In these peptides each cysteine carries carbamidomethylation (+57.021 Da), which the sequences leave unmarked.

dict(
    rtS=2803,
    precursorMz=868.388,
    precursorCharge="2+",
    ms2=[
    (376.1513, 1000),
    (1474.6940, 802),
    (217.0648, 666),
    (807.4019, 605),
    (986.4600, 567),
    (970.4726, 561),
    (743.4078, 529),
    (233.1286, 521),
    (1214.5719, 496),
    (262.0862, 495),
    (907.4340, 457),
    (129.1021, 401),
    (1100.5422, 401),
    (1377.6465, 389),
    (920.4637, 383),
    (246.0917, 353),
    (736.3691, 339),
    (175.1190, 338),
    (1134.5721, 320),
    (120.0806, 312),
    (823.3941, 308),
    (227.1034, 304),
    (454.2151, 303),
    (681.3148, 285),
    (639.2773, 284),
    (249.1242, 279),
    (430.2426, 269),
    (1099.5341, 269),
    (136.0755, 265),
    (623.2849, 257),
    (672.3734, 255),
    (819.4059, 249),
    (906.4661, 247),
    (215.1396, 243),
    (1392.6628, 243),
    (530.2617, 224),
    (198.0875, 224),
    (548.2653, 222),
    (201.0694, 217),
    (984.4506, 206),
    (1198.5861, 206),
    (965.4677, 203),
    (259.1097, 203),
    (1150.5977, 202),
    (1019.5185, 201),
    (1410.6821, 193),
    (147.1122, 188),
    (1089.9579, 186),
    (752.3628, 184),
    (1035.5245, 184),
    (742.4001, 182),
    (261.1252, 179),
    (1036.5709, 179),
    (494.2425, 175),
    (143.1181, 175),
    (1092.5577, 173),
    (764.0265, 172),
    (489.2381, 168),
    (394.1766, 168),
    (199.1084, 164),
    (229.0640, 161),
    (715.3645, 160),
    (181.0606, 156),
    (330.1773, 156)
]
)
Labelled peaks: [(175.1190, "y1+ +R"), (639.2773, "y5+"), (752.3628, "y6+ +L"), (823.3941, "y7+ +A"), (986.4600, "y8+ +Y"), (1099.5341, "y9+ +L"), (1214.5719, "y10+ +D"), (1377.6465, "y11+ +Y"), (1474.6940, "y12+ +P"), (262.0862, "b2+ +M(+15.99)N"), (198.0875, "b2-CH4SO+"), (376.1513, "internal-PYD"), (489.2381, "internal-PYDL"), (136.0755, "imm(Y)")]
Candidate peptides:
1. M(+15.99)NPYDLYALETAM(+31.99)R (0.80)
2. another sequence or form (0.20)
Observed mass: 1734.761 Da

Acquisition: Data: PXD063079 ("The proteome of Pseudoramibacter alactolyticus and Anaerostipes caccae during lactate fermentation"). The study covers Anaerostipes caccae and Pseudoramibacter alactolyticus. Sample conditions: material: cells; time: mid-exponential phase. Proteolytic enzyme: trypsin. Instrument: Q Exactive; fragmentation: HCD.